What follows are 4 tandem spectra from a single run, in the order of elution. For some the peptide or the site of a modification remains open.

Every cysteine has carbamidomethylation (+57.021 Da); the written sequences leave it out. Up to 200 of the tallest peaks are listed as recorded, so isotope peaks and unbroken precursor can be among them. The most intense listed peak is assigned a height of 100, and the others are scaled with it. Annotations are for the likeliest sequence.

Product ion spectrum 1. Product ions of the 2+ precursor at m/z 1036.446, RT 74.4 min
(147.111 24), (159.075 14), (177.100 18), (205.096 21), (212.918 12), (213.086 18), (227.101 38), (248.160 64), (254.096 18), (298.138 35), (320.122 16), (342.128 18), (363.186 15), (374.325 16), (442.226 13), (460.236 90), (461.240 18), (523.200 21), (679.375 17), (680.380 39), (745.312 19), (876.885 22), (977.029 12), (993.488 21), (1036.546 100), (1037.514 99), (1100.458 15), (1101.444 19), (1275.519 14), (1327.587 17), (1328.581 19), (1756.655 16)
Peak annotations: 147.111 is y_1 +K | 248.160 is y_2 +T | 363.186 is y_3 +N[Deamidated] | 460.236 is y_4 +P | 1100.458 is y_9 | 1327.587 is y_11 +NL | 876.885 is y_16²⁺ | 205.096 is b_2 +GF | 320.122 is b_3 +D | 745.312 is b_8 | 442.226 is y_4-H2O | 177.100 is a_2 | 213.086 is internal-DP | 227.101 is internal-PE | 298.138 is internal-PEA | 342.128 is internal-DPE | 461.240 is y_4 13C | 1328.581 is y_11 13C
Sequence: GFDPEAGANLSM[Oxidation]N[Deamidated]QYPN[Deamidated]TK
ID confidence: toss-up
Runners-up: GFDPEAGANLSM[Oxidation]NQ[Deamidated]YPN[Deamidated]TK, long shot

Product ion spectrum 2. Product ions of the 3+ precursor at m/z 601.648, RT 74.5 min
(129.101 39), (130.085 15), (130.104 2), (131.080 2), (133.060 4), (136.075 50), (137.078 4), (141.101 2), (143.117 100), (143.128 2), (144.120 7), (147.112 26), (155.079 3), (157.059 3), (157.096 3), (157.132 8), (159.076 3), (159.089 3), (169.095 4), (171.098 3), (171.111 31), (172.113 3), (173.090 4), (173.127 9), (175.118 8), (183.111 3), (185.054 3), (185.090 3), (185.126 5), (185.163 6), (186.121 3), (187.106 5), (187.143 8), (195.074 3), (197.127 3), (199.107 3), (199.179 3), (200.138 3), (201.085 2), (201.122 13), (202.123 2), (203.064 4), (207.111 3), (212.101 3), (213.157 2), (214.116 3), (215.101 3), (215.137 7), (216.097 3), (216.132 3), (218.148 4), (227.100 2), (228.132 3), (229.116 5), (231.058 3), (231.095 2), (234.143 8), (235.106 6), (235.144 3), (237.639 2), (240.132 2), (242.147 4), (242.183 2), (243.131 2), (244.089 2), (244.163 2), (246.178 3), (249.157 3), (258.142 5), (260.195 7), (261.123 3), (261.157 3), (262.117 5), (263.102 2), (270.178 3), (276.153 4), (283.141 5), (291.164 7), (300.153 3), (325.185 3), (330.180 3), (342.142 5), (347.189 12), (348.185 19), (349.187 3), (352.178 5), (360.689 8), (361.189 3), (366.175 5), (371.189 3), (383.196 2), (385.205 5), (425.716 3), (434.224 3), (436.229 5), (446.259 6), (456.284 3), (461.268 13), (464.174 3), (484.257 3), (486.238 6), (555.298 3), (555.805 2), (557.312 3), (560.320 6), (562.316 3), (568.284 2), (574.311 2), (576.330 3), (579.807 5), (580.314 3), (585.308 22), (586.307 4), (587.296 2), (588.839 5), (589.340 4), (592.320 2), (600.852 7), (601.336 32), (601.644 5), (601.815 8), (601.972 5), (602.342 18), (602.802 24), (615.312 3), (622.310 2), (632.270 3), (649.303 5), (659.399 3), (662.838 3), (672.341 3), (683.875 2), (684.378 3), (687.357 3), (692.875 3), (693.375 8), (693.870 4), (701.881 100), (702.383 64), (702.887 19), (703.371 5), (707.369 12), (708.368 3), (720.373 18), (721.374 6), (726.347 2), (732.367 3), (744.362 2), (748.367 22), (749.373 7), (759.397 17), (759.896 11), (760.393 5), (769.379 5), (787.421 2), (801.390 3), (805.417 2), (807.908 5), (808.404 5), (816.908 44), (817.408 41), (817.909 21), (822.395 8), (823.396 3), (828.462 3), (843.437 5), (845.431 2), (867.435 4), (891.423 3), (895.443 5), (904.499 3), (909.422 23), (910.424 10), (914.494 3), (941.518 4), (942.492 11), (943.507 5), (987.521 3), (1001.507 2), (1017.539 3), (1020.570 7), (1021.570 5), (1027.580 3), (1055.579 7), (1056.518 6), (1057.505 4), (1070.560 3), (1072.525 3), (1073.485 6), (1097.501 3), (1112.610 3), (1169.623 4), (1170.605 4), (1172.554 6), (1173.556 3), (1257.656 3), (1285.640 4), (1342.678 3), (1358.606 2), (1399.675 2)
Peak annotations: 147.112 is y_1 +K | 234.143 is y_2 +S | 291.164 is y_3 +G | 348.185 is y_4 +G | 461.268 is y_5 +L | 659.399 is y_7 +VV | 1020.570 is y_10 +PYT | 588.839 is y_11²⁺ +R | 701.881 is y_13²⁺ +PE | 759.397 is y_14²⁺ +N[Deamidated] | 816.908 is y_15²⁺ +N[Deamidated] | 171.111 is b_2 +AV | 129.101 is y_1-H2O | 130.085 is y_1-NH3 | 216.132 is y_2-H2O | 692.875 is y_13-H2O²⁺ | 693.375 is y_13-NH3²⁺ | 807.908 is y_15-H2O²⁺ | 748.367 is b_14-NH3²⁺ | 143.117 is a_2 | 258.142 is a_3 | 601.644 is parent³⁺ | 173.127 is internal-TV-CO | 183.111 is internal-TV-H2O | 185.163 is internal-VL-CO | 187.106 is internal-VN[Deamidated]-CO | 199.107 is internal-PE-CO | 201.122 is internal-TV | 203.064 is internal-N[Deamidated]N[Deamidated]-CO | 213.157 is internal-VL | 215.101 is internal-VN[Deamidated] | 227.100 is internal-PE | 228.132 is internal-LGG | 231.058 is internal-N[Deamidated]N[Deamidated] | 261.123 is internal-PY | 270.178 is internal-VLG | 744.362 is internal-PERPYT | 136.075 is immonium Y | 130.104 is y_1-H2O 13C | 137.078 is immonium Y 13C | 144.120 is a_2 13C | 172.113 is b_2 13C | 202.123 is internal-TV 13C | 235.144 is y_2 13C | 349.187 is y_4 13C | 589.340 is y_11²⁺ 13C | 702.383 is y_13²⁺ 13C | 702.887 is y_13²⁺ 13C2 | 759.896 is y_14²⁺ 13C | 760.393 is y_14²⁺ 13C2 | 808.404 is y_15-H2O²⁺ 13C | 817.408 is y_15²⁺ 13C | 817.909 is y_15²⁺ 13C2 | 1021.570 is y_10 13C
Sequence: AVN[Deamidated]N[Deamidated]PERPYTVVLGGSK
ID confidence: near certain
Runners-up: -

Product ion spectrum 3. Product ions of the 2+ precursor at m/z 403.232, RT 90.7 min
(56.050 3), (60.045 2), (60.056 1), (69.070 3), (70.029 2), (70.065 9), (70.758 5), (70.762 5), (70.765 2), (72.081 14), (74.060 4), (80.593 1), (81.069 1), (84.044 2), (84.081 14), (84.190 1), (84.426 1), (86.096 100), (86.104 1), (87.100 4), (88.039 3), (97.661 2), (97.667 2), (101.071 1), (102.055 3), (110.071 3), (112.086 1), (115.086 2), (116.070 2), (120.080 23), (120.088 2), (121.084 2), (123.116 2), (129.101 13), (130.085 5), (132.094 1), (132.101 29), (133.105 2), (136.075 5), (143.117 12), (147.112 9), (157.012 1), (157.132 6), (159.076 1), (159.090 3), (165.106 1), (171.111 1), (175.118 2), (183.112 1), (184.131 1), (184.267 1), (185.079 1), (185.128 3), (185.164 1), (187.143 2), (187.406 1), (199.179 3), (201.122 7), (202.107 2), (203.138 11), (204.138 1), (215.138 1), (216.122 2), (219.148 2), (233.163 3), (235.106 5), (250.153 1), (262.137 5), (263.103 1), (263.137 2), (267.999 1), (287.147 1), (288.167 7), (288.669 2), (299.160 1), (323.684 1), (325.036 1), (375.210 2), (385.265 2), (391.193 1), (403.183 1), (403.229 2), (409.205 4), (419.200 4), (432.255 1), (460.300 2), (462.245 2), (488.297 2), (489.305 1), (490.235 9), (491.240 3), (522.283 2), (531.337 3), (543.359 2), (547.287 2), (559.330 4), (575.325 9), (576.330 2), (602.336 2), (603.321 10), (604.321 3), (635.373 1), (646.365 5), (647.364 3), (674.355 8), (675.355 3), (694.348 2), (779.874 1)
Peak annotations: 132.101 is y_1 +I | 203.138 is y_2 +A | 543.359 is y_5 +RAI | 263.103 is b_2 +DF | 419.200 is b_3 +R | 490.235 is b_4 +A | 603.321 is b_5 +I | 674.355 is b_6 +A | 185.128 is y_2-H2O | 88.039 is a_1 | 235.106 is a_2 | 462.245 is a_4 | 575.325 is a_5 | 646.365 is a_6 | 403.229 is parent²⁺ | 375.210 is internal-FRA | 488.297 is internal-FRAI | 86.096 is immonium L/I | 112.086 is immonium R-NH3 | 120.080 is immonium F | 87.100 is immonium L/I 13C | 121.084 is immonium F 13C | 133.105 is y_1 13C | 204.138 is y_2 13C | 489.305 is internal-FRAI 13C | 491.240 is b_4 13C | 576.330 is a_5 13C | 604.321 is b_5 13C | 647.364 is a_6 13C | 675.355 is b_6 13C
Sequence: DFRAIAI
ID confidence: very likely
Runners-up: -
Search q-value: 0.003
Specificity: one end was not made by the enzyme

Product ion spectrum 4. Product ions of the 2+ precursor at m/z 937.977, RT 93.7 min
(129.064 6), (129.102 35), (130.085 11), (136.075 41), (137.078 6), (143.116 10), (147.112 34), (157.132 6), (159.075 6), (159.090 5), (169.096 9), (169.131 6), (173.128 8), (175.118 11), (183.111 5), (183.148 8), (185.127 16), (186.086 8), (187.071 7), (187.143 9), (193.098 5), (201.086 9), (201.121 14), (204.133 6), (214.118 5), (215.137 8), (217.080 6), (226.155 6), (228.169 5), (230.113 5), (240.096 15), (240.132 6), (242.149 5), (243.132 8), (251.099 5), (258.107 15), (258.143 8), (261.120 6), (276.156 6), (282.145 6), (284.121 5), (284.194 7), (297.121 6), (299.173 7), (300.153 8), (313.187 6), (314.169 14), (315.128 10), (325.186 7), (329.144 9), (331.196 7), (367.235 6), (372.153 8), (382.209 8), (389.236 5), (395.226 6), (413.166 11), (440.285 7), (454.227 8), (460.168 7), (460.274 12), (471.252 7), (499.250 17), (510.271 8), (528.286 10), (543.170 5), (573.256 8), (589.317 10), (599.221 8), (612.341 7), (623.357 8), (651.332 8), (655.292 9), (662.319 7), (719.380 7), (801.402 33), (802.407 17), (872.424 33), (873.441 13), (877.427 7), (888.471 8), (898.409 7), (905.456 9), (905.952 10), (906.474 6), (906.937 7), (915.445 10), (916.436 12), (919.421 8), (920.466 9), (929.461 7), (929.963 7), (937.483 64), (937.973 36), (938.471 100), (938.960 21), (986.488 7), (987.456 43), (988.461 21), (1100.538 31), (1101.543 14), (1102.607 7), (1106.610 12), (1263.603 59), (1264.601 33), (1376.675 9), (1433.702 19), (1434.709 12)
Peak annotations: 147.112 is y_1 +K | 276.156 is y_2 +E | 389.236 is y_3 +L | 460.274 is y_4 +A | 589.317 is y_5 +E | 801.402 is y_7 +PD | 872.424 is y_8 +A | 987.456 is y_9 +D | 1100.538 is y_10 +I | 1263.603 is y_11 +Y | 1376.675 is y_12 +I | 1433.702 is y_13 +G | 185.127 is b_2 +LA | 314.169 is b_3 +Q[Deamidated] | 499.250 is b_5 +QG | 612.341 is b_6 +I | 888.471 is b_8 +YI | 129.102 is y_1-H2O | 130.085 is y_1-NH3 | 258.143 is y_2-H2O | 986.488 is b_9-NH3 | 157.132 is a_2 | 471.252 is a_5 | 929.461 is parent-NH3²⁺ | 937.973 is parent²⁺ | 159.075 is internal-DA-CO | 169.096 is internal-AP | 186.086 is internal-QG | 187.071 is internal-DA | 201.086 is internal-AQ[Deamidated] | 215.137 is internal-LE-CO | 230.113 is internal-Q[Deamidated]Q-CO | 243.132 is internal-LE | 258.107 is internal-Q[Deamidated]Q | 284.121 is internal-DAP | 300.153 is internal-IDA | 315.128 is internal-Q[Deamidated]QG | 329.144 is internal-AQ[Deamidated]Q | 413.166 is internal-APDE | 655.292 is internal-PDEALE | 136.075 is immonium Y | 137.078 is immonium Y 13C | 802.407 is y_7 13C | 929.963 is parent-NH3²⁺ 13C | 988.461 is y_9 13C | 1101.543 is y_10 13C | 1264.601 is y_11 13C | 1434.709 is y_13 13C
Sequence: LAQ[Deamidated]QGIYIDAPDEALEK
ID confidence: likely
Runners-up: LAQQ[Deamidated]GIYIDAPDEALEK, long shot

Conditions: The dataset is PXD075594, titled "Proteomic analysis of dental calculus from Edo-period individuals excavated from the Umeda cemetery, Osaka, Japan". Sample conditions: organism: Homo sapiens; material: dental calculus (archaeological). Proteins were digested with trypsin. Spectra from Q Exactive Plus, fragmentation method HCD.